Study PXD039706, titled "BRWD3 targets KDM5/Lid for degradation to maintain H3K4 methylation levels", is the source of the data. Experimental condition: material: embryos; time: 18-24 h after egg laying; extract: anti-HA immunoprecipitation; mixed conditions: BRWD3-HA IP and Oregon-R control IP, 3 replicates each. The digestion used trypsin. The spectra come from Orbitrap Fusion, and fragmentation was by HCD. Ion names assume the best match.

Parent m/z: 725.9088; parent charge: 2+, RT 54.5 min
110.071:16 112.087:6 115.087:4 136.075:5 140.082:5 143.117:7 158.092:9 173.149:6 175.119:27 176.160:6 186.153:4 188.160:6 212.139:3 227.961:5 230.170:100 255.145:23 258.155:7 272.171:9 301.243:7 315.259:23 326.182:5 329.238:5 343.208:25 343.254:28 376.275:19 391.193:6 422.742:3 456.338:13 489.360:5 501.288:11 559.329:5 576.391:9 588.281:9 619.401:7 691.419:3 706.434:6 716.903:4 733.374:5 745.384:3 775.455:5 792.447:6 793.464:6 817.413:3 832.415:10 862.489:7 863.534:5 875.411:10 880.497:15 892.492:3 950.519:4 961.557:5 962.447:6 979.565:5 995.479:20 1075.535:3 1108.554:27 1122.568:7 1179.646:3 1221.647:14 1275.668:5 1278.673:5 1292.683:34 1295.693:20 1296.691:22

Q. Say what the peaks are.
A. 175.12 [y_1 +R], 272.17 [y_2 +P], 343.21 [y_3 +A], 745.38 [y_7], 832.42 [y_8 +S], 995.48 [y_9 +Y], 1108.55 [y_10 +I], 343.25 [b_1 +(+229.16)-I], 456.34 [b_2 +I], 619.40 [b_3 +Y], 706.43 [b_4 +S], 793.46 [b_5 +S], 880.50 [b_6 +S], 979.57 [b_7 +V], 1179.65 [b_9 +EA], 158.09 [y_1-NH3], 255.15 [y_2-NH3], 326.18 [y_3-NH3], 775.46 [b_5-H2O], 862.49 [b_6-H2O], 961.56 [b_7-H2O], 315.26 [a_1], 716.90 [parent-H2O 2+], 112.09 [imm. R-NH3], 136.08 [imm. Y], 230.17 [cleaved tag]

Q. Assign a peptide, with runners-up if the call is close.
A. (+229.16)-IIYSSSVEAPR (confidence 99%)

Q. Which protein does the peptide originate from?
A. LD18904p (schlank, Q9W423), residues 286 to 296.

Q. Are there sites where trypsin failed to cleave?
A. There are none.

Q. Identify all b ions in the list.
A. b1, b2, b3, b4, b5, b6, b7 and b9.

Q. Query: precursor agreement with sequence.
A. Calc. m/z 725.9088, error 0.0 ppm.